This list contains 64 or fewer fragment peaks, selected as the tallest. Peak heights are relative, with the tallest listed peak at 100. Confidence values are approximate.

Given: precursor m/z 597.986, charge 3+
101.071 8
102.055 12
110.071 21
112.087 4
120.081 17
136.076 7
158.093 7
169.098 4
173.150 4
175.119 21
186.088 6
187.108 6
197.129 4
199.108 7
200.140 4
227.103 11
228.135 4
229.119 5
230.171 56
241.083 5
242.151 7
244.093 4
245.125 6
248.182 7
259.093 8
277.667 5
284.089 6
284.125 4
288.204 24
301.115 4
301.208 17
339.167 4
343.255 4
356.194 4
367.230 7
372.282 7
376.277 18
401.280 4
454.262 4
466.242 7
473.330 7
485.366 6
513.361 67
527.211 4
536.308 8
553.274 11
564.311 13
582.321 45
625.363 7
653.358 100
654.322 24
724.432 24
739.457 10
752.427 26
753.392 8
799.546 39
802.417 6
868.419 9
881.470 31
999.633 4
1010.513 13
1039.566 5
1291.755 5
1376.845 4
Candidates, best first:
- (tmt)-AVLPEGQDVTSGFSR (0.99)
Molecular formula: C75[13C]4H127N20[15N]O26
Calculated monoisotopic mass: 1790.9366 Da
Explained intensity: 37%
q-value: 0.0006
Protein: tRNA (guanine(37)-N(1))-methyltransferase (TRMT5, Q32P41)
Protein positions: 188-202
Residues the ladder does not order: V2-L3, P4-E5, G6-Q7, G12-S14
Explained peaks: imm. Q at 101.07, imm. E at 102.06, imm. R-NH3 at 112.09, imm. F at 120.08, y1-NH3 at 158.09, y1 at 175.12, cleaved tag at 230.17, y2-NH3 at 245.13, int PEG at 284.13, int GQD at 301.12, b1 at 301.21, a2 at 372.28, y4 at 466.24, a3 at 485.37, b3 at 513.36, int PEGQD at 527.21, y5 at 553.27, y6 at 654.32, b5 at 739.46, y7 at 753.39, y8 at 868.42, b8 at 1039.57

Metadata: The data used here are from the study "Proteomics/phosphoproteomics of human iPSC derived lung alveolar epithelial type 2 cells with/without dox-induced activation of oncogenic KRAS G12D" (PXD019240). The sample under study is from Homo sapiens. Sample conditions: strain: iPSC line with NKX2-1 GFP and SFTPC tdTomato reporters; material: iPSC-derived alveolar epithelial type 2 cells; genotype: doxycycline-inducible KRAS G12D in AAVS1; extract: whole proteome; tmt mix: doxycycline vs vehicle. The proteins underwent trypsin digestion. Data were collected on Q Exactive HF-X. The software merged each recognised isotope cluster into one peak at charge 1.